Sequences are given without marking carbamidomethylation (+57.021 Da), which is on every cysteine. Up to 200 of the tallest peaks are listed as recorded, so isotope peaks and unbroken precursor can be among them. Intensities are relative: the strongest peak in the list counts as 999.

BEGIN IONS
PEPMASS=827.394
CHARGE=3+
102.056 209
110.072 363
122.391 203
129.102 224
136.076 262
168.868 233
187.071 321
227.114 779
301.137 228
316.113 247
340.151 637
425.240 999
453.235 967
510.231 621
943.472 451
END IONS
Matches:
1. (-17.03)-QLDLLGEEAAAQDAEPHKAPGEHA, probability 0.60
2. another sequence or form, probability 0.40
Measured neutral mass: 2479.160 Da
Fragment assignments: 227.114 = y2, 510.231 = y5, 943.472 = y9, 340.151 = b3, 453.235 = b4, 425.240 = a4, 187.071 = int GE, 316.113 = int GEE, 102.056 = E immonium, 110.072 = H immonium

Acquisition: organism=Cupriavidus necator H16. Sample details: strain: Re2058/pCB113 (derived from H16); material: promoter pull-down eluate from crude protein extract; medium: mineral salts medium with canola oil and urea; treatment: promoter DNA pull-down. Protease used: trypsin. Note that the instrument was Q Exactive HF. Note that fragments of known charge are reported as if singly charged.